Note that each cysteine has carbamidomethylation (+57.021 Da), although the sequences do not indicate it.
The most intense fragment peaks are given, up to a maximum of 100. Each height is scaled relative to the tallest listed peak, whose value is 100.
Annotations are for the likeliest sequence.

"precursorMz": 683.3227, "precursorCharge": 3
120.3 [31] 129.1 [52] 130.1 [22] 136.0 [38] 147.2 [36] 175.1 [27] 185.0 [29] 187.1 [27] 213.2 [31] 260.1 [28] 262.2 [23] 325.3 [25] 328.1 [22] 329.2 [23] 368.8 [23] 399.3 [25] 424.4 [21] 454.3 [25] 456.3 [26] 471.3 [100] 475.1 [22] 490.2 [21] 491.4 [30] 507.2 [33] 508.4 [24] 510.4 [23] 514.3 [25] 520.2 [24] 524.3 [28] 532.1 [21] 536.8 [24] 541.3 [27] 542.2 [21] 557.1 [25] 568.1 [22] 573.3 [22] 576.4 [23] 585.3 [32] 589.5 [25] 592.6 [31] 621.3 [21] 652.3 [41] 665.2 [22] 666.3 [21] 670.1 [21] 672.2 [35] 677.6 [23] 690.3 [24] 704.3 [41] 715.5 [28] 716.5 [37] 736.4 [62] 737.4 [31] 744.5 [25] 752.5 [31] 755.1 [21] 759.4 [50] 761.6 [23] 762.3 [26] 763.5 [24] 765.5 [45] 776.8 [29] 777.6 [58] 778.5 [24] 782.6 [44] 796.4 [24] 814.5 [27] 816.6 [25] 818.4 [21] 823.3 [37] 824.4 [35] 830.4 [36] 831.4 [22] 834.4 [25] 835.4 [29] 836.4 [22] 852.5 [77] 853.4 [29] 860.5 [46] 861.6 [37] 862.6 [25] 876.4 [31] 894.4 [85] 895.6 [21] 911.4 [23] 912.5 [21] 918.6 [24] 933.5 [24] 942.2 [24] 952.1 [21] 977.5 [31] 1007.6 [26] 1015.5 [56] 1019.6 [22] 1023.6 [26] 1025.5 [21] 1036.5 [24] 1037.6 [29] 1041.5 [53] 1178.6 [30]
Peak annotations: 129.1 -> y1-H2O | 147.2 -> y1 | 262.2 -> b3 | 368.8 -> y6^2 | 520.2 -> b5-H2O | 524.3 -> y4 | 621.3 -> y5-H2O | 677.6 -> precursor-H2O^3 | 736.4 -> y6 | 737.4 -> y6 13C | 823.3 -> y7 | 894.4 -> y8 | 895.6 -> y8 13C | 911.4 -> b8-NH3 | 1007.6 -> y9 | 1041.5 -> b9
Assignment: GGFM[+15.9949]EFDKLIASPDM[+15.9949]MVK
Posterior probability: 0.65
Next best: GGFM[+15.9949]EFDKLIASPDMM[+15.9949]VK (confidence 0.25)
Positional isomers that this scan does not fully resolve.

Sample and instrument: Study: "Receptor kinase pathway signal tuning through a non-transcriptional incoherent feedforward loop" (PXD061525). The sample was sourced from Arabidopsis thaliana. Anti-GFP immunoprecipitation of MAKR5-GFP, SDS-PAGE, in-gel trypsin digestion (5 lane slices for shotgun, or MAKR5 band for phospho analysis); nano-LC C18 on an Orbitrap Fusion, DDA top speed, HCD, ion-trap MS2. Recorded for this sample: treatment: CLE45 peptide; material: roots; dose: 20 nM; time: 3 h treatment; extract: anti-GFP immunoprecipitate, gel lane 15-250 kDa. The sample was digested using trypsin. The data come from Orbitrap Fusion. Fragment masses are of low resolution, good to about 0.5 m/z.